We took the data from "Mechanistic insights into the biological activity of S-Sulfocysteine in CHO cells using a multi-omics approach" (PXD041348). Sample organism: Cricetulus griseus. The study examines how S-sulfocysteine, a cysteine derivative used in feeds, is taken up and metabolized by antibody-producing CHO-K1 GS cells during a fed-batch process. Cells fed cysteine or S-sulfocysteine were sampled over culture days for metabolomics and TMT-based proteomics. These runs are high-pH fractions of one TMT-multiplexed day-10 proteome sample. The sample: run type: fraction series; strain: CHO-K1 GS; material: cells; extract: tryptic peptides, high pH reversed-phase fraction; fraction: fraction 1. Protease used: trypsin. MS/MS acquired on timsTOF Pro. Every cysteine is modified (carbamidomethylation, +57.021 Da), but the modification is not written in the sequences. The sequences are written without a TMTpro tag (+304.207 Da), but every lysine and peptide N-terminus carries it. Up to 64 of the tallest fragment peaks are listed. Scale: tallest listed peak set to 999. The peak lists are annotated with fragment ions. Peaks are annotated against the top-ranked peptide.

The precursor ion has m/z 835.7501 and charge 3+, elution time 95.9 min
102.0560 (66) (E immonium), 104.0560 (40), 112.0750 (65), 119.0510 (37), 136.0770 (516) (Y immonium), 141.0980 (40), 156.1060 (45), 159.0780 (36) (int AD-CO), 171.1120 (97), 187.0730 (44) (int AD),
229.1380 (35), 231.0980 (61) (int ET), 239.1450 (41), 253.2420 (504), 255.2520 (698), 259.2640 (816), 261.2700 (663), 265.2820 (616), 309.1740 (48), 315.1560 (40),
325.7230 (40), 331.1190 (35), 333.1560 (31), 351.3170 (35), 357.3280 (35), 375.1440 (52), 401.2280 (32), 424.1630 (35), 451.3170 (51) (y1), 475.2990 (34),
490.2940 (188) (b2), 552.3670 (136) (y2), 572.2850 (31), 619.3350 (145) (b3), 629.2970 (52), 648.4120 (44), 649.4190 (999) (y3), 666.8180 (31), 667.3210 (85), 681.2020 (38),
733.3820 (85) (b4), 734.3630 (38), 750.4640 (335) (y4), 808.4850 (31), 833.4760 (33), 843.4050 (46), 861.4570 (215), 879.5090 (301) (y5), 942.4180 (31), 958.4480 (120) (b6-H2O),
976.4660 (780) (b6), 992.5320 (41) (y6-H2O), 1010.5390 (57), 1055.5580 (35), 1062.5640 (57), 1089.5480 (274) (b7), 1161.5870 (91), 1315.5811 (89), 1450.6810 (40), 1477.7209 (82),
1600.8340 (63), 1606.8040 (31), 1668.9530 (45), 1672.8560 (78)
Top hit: GQENQDIADGYMETPTK (prob. 99%)
Mods: only the fixed ones
Molecular formula: C94[13C]14H171N23[15N]4O38S
Matched intensity: 43%
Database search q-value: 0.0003
Residues whose order the peaks leave open: G1-Q2, Q5-D6, A8-M12